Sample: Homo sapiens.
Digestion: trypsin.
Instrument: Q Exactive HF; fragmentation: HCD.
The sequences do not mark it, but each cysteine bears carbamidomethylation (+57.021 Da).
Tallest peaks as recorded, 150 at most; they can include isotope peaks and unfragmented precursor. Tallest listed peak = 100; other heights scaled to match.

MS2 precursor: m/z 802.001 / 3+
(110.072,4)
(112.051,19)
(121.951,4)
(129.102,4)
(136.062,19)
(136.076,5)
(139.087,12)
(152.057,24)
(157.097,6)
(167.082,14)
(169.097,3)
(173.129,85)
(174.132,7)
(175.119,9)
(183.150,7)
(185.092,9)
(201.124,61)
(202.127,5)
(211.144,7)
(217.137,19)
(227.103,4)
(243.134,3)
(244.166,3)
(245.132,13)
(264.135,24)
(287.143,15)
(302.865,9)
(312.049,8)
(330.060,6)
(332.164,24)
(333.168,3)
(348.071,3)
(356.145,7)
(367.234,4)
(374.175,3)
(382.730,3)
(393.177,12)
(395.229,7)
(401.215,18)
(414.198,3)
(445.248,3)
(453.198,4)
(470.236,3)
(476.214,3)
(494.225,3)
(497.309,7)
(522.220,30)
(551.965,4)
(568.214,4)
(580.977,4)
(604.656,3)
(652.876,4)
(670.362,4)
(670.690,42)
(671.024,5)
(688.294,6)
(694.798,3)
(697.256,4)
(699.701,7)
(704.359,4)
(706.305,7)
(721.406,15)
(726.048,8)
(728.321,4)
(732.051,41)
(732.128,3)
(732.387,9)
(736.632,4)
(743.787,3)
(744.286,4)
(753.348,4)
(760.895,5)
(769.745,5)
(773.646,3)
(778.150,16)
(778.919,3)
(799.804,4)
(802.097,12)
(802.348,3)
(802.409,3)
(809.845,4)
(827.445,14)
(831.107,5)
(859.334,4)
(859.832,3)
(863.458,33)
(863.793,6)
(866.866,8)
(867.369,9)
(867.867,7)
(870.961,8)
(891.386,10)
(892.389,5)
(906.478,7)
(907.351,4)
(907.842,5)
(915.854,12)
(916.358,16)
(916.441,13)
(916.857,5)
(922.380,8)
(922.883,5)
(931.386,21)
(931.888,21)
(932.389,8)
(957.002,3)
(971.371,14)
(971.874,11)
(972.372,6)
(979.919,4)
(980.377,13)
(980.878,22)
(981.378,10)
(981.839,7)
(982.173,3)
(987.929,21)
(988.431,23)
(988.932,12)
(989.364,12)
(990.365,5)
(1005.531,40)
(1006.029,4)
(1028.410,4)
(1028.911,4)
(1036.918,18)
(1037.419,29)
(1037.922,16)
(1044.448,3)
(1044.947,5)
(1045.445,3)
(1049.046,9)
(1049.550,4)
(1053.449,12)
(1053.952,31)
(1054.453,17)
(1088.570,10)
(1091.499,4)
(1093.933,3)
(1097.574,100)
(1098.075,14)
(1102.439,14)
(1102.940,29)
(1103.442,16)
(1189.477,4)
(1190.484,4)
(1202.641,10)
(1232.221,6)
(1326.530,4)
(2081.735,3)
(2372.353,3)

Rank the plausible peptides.
SLMLENTECHSIYEES[Phospho]PER (confidence 99%)

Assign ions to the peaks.
175.119 -> y1 +R, 401.215 -> y3 +PE, 568.214 -> y4 +S[Phospho], 697.256 -> y5 +E, 989.364 -> y7 +YE, 1102.439 -> y8 +I, 1189.477 -> y9 +S, 1326.530 -> y10 +H, 743.787 -> y11^2 +C, 915.854 -> y14^2 +NTE, 980.377 -> y15^2 +E, 1036.918 -> y16^2 +L, 201.124 -> b2 +SL, 332.164 -> b3 +M, 445.248 -> b4 +L, 470.236 -> y4-H3PO4, 728.321 -> y6-H3PO4, 891.386 -> y7-H3PO4, 1091.499 -> y9-H3PO4, 694.798 -> y11-H3PO4^2, 809.845 -> y13-H3PO4^2, 866.866 -> y14-H3PO4^2, 931.386 -> y15-H3PO4^2, 971.371 -> y15-H2O^2, 987.929 -> y16-H3PO4^2, 1028.410 -> y16-NH3^2, 1053.449 -> y17-H3PO4^2, 1093.933 -> y17-NH3^2, 173.129 -> a2, 374.175 -> int. MLE, 110.072 -> imm. H, 136.076 -> imm. Y, 174.132 -> a2 iso1, 202.127 -> b2 iso1, 333.168 -> b3 iso1, 744.286 -> y11^2 iso1, 867.369 -> y14-H3PO4^2 iso1, 867.867 -> y14-H3PO4^2 iso2, 892.389 -> y7-H3PO4 iso1, 916.358 -> y14^2 iso1, 916.857 -> y14^2 iso2, 931.888 -> y15-H3PO4^2 iso1, 932.389 -> y15-H3PO4^2 iso2, 971.874 -> y15-H2O^2 iso1, 972.372 -> y15-H2O^2 iso2, 980.878 -> y15^2 iso1, 981.378 -> y15^2 iso2, 988.431 -> y16-H3PO4^2 iso1, 988.932 -> y16-H3PO4^2 iso2, 990.365 -> y7 iso1, 1028.911 -> y16-NH3^2 iso1, 1037.419 -> y16^2 iso1, 1037.922 -> y16^2 iso2, 1103.442 -> y8 iso1, 1190.484 -> y9 iso1

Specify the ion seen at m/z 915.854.
m/z 915.854 represents y14^2, namely the last 14 residues (NTECHSIYEESPER), charge 2+.

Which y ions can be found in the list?
y1, y3, y4, y5, y7, y8, y9, y10, y11, y14, y15 and y16.

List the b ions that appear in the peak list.
b2, b3 and b4.

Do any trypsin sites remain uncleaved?
None present.